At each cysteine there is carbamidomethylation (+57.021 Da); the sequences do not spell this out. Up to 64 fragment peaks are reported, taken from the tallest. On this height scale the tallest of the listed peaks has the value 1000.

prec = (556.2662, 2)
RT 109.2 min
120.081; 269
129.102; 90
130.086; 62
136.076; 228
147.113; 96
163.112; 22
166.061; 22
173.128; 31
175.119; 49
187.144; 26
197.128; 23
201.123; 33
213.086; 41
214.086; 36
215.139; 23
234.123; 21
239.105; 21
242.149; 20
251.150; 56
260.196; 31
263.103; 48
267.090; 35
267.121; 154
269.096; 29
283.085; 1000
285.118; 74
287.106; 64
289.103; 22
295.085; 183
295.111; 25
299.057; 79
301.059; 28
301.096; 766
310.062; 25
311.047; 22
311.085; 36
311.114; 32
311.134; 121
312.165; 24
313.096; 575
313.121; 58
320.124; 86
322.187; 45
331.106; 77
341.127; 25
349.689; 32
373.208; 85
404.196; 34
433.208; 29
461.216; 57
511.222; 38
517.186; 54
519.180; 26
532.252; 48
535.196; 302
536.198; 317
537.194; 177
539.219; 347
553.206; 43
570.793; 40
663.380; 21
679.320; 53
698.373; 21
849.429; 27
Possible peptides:
1) (+42.01)-GYGLFAGPCK, likely
Measured neutral mass: 1110.518 Da
Explained peaks: {"y1": 147.113, "y3": 404.196, "y4": 461.216, "y5": 532.252, "y6": 679.320, "y8": 849.429, "b2": 263.103, "b3": 320.124, "b4": 433.208, "y1-18": 129.102, "y1-17": 130.086, "F immonium": 120.081, "Y immonium": 136.076}

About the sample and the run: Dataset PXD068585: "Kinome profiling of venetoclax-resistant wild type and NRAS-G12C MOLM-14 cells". The sample derives from Homo sapiens. The sample: strain: MOLM-14; material: cells; genotype: NRAS G12C; extract: multiplexed kinase inhibitor bead enrichment. The proteins had been digested by trypsin. These are HCD spectra acquired on Q Exactive HF.